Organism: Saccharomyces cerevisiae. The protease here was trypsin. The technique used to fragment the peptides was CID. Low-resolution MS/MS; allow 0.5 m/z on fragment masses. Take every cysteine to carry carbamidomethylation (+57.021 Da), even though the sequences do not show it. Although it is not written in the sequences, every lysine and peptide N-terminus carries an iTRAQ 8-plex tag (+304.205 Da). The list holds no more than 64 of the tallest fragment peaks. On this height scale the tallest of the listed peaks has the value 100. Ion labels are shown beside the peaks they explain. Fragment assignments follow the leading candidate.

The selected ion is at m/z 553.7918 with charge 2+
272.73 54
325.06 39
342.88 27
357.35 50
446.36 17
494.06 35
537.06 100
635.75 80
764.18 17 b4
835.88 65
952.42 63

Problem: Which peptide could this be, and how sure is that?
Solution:
  SNEEAPR, probability 0.90

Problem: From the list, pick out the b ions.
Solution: b4.

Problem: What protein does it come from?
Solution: UPF0642 protein YBL028C (YBL028C, P38202), residues 66 to 72.

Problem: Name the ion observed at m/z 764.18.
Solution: The ion at m/z 764.18 is b4, corresponding to the first 4 residues (SNEE), charge 1+.

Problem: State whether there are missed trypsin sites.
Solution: None were missed.